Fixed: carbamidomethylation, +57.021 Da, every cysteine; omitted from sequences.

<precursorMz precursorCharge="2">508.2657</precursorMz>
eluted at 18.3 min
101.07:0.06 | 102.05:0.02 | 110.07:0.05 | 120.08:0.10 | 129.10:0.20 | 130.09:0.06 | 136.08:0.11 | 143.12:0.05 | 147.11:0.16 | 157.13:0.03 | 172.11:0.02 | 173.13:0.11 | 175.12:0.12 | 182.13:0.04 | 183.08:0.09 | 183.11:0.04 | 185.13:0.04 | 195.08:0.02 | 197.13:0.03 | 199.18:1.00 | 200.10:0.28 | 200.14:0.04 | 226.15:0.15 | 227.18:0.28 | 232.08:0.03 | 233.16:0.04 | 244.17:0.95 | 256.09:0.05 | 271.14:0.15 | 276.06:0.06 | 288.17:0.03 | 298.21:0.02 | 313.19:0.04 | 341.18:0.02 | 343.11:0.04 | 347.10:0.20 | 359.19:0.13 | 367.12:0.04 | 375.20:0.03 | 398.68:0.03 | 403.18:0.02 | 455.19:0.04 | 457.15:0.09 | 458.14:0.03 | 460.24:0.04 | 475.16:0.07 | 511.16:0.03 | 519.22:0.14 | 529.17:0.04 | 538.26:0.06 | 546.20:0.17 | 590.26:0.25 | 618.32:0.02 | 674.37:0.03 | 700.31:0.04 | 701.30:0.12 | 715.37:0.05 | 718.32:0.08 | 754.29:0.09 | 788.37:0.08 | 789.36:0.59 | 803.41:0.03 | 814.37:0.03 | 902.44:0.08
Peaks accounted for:
* 101.07 = immonium Q
* 129.10 = y1-H2O
* 130.09 = y1-NH3
* 147.11 = y1
* 157.13 = IA-CO internal
* 172.11 = AQ-CO internal
* 185.13 = IA internal
* 199.18 = a2
* 200.10 = AQ internal
* 226.15 = y2-H2O
* 227.18 = b2
* 232.08 = AC internal
* 244.17 = y2
* 271.14 = AQA internal
* 276.06 = CD internal
* 298.21 = b3
* 313.19 = IAQ internal
* 341.18 = y3-H2O
* 347.10 = ACD internal
* 359.19 = y3
* 475.16 = QACD internal
* 519.22 = y4
* 590.26 = y5
* 700.31 = y6-H2O
* 701.30 = y6-NH3
* 718.32 = y6
* 789.36 = y7
* 902.44 = y8
Interpretation: IIAQACDPK
Est. probability: 0.99
Next best: none
Elemental formula: C43H74N12O14S
Cleavages seen: 8 of 8
Neutral mass: 1014.517 Da
Residues whose order the peaks leave open: none

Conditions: Fragmentation was done with HCD. Material: synthetic peptides.